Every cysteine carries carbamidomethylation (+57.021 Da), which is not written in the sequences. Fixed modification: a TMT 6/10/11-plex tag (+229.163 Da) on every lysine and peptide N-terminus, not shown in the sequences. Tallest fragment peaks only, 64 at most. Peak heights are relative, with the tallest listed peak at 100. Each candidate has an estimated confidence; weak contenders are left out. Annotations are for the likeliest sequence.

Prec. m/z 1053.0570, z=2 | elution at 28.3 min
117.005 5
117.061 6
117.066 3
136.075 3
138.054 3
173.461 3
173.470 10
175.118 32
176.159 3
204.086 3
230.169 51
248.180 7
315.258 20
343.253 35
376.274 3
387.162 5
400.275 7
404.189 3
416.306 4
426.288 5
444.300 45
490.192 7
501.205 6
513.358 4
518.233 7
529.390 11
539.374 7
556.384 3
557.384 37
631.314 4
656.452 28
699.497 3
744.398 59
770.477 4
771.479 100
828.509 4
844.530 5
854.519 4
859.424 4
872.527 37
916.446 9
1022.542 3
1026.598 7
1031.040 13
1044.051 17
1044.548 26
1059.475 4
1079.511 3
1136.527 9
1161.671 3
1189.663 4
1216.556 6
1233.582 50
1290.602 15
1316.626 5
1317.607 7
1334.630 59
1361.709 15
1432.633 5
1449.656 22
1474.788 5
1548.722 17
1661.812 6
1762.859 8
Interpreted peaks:
m/z 136.075: immonium Y
m/z 175.118: y1
m/z 230.169: whole tag
m/z 315.258: a1
m/z 343.253: b1
m/z 387.162: y3-NH3
m/z 404.189: y3
m/z 416.306: a2
m/z 426.288: b2-H2O
m/z 444.300: b2
m/z 490.192: int PGYGD
m/z 501.205: y4-NH3
m/z 518.233: y4
m/z 529.390: a3
m/z 539.374: b3-H2O
m/z 557.384: b3
m/z 631.314: y5
m/z 656.452: b4
m/z 744.398: y6
m/z 771.479: b5
m/z 844.530: a6
m/z 854.519: b6-H2O
m/z 859.424: y7
m/z 872.527: b6
m/z 916.446: y8
m/z 1026.598: b8
m/z 1044.051: p-H2O++
m/z 1044.548: p-NH3++
m/z 1079.511: y9
m/z 1136.527: y10
m/z 1161.671: a9
m/z 1189.663: b9
m/z 1216.556: y11-NH3
m/z 1233.582: y11
m/z 1316.626: y12-H2O
m/z 1317.607: y12-NH3
m/z 1334.630: y12
m/z 1361.709: b11
m/z 1432.633: y13-NH3
m/z 1449.656: y13
m/z 1474.788: b12
m/z 1548.722: y14
m/z 1661.812: y15
m/z 1762.859: y16
Top hit: LTIVDTPGYGDLINNDR, 0.99
Mods: only the fixed ones
Monoisotopic mass: 2104.1003 Da
Matched intensity: 89%
Backbone bonds with an ion: 15 of 16
Measured neutral mass: 2104.099 Da
Order taken from the database: N15-D16

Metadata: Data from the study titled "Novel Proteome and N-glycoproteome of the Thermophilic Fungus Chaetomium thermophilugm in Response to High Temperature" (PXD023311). This sample is of Thermochaetoides thermophila origin. Recorded for this sample: strain: CGMCC 3.17990; material: mycelium; medium: CCM medium; time: 3 days growth; temperature: 30, 50 and 55 °C mixed in one TMT set; fraction: 18. The proteins were cleaved with trypsin. Measured on Q Exactive Plus (HCD).